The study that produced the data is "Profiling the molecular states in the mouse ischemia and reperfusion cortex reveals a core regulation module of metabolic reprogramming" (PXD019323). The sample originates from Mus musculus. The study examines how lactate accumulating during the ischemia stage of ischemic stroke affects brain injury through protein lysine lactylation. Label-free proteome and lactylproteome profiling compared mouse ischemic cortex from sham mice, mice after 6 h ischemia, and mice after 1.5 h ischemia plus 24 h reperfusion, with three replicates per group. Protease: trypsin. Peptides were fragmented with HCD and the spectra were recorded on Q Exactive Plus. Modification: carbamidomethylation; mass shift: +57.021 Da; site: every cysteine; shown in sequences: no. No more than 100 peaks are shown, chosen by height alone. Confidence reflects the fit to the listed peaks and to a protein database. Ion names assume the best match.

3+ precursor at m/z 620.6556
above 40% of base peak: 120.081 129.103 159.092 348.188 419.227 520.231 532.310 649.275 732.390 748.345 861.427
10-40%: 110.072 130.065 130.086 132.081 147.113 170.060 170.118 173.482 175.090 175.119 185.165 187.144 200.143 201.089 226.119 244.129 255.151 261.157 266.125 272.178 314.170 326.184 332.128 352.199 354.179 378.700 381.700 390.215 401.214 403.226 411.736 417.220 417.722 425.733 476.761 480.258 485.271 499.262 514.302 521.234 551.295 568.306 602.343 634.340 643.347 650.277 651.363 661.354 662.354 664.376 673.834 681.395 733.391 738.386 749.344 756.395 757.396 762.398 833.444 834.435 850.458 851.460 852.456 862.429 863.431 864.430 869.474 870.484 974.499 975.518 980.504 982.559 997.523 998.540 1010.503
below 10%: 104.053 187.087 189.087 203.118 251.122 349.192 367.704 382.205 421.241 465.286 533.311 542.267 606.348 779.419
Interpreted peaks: y1+ +K (147.113) | y2+ +N (261.157) | y3+ +S (348.188) | y4+ +A (419.227) | y5+ +L (532.310) | y6+ +E (661.354) | y7+ +A (732.390) | y8+ +M (863.431) | y9+ +F (1010.503) | y12++ +HQA (673.834) | b3+ +WLK(hib) (514.302) | b4+ +H (651.363) | b4++ (326.184) | b5+ +Q (779.419) | b5++ (390.215) | b6+ +A (850.458) | b6++ (425.733) | b7+ +F (997.523) | b7++ (499.262) | y1-H2O+ (129.103) | y1-NH3+ (130.086) | y2-NH3+ (244.129) | y4-H2O+ (401.214) | y6-H2O+ (643.347) | b4-NH3+ (634.340) | b5-NH3+ (762.398) | b5-NH3++ (381.700) | b6-NH3+ (833.444) | b6-NH3++ (417.220) | b7-NH3+ (980.504) | a2+ (272.178) | int AE (201.089) | int HQ (266.125) | int AEL (314.170) | int MAE (332.128) | int K(hib)H (352.199) | int LK(hib)H (465.286) | int K(hib)HQ (480.258) | int K(hib)HQA (551.295) | immonium M (104.053) | immonium H (110.072) | immonium F (120.081) | immonium W (159.092) | y3+ iso1 (349.192) | b5-NH3++ iso1 (382.205) | b6-NH3++ iso1 (417.722) | y5+ iso1 (533.311) | y6+ iso1 (662.354) | y7+ iso1 (733.391) | b6+ iso1 (851.460) | y8+ iso1 (864.430)
Best match: WLK(hib)HQAFMAELASNK
Reliability: 90%
Formula: C85H130N22O23S
Cleavages seen: 12 of 14
Protein match: Spectrin beta chain, non-erythrocytic 1 (Sptbn1, Q62261)
Residues: 1313-1327
Species: Mus musculus
Order not fixed by the main ion series: W1-K3